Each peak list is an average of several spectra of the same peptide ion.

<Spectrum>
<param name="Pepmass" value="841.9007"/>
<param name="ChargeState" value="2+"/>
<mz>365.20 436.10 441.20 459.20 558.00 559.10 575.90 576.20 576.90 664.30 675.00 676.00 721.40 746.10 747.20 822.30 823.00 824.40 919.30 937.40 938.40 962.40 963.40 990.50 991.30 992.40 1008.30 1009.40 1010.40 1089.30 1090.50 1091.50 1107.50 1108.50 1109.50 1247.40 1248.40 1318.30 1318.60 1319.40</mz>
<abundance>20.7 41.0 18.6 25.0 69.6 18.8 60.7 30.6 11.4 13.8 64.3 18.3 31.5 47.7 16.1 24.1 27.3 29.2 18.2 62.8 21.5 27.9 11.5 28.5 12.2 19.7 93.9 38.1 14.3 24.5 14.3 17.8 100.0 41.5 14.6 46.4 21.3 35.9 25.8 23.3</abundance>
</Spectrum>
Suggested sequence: Q(pyro)YTTVVADTGDIAAM(ox)K, firm, 99%
PTMs: cyclisation to pyroglutamate on Q1 and oxidation on M15
Monoisotopic mass: 1681.7869 Da
Bond coverage: 8 of 15
Protein's organism: Escherichia coli
What each peak is: 1107.50 y11, 1008.30 y10, 675.00 b6, 937.40 y9, 575.90 b5, 746.10 b7, 1247.40 b12, 1108.50 y11 13C, 436.10 y4, 1009.40 y10 13C, 1318.30 b13, 721.40 y7, 962.40 b9, 459.20 b4-H2O, 822.30 y8, 938.40 y9 13C, 1248.40 b12 13C, 365.20 y3, 676.00 b6 13C, 919.30 y9-H2O, 747.20 b7 13C, 664.30 y6, 963.40 b9 13C

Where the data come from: Species sampled: Escherichia coli. Note that fragmentation was by CID. Fragment tolerance: 0.5 m/z.